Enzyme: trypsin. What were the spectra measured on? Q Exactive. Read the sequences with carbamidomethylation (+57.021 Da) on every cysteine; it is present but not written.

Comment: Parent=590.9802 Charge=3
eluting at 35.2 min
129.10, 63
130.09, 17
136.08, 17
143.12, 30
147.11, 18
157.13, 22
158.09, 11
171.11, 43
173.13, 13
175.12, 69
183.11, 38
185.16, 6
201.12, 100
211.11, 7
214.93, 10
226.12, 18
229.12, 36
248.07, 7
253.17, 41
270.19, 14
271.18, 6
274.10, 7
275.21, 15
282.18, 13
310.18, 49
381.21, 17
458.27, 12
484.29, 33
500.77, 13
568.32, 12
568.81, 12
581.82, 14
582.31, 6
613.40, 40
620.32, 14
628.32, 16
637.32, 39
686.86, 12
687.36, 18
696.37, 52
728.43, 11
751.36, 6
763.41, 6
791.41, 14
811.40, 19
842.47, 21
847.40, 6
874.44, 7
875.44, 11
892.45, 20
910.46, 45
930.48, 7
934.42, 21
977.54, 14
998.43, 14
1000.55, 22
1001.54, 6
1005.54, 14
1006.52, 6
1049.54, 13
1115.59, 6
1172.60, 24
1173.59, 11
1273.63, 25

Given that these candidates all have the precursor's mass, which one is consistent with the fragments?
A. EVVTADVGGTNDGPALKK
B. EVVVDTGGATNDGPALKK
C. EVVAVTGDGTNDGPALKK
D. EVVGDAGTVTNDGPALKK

Chosen: C (EVVAVTGDGTNDGPALKK).

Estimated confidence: confident
Annotated peaks: 147.11 -> y1, 275.21 -> y2, 613.40 -> y6, 728.43 -> y7, 842.47 -> y8, 1000.55 -> y10, 500.77 -> y10^2, 1115.59 -> y11, 1172.60 -> y12, 1273.63 -> y13, 637.32 -> y13^2, 686.86 -> y14^2, 229.12 -> b2, 129.10 -> y1-H2O, 130.09 -> y1-NH3, 628.32 -> y13-H2O^2, 211.11 -> b2-H2O, 310.18 -> b3-H2O, 381.21 -> b4-H2O, 201.12 -> a2, 226.12 -> int GPA, 274.10 -> int TGD, 282.18 -> int PAL, 687.36 -> y14^2 13C
Probably co-isolated: IRVDSGYTIR/2 at m/z 590.33, with 175.12 -> y1, 484.29 -> b4, 696.37 -> y6, 791.41 -> b7, 811.40 -> y7, 892.45 -> b8, 910.46 -> y8, 1005.54 -> b9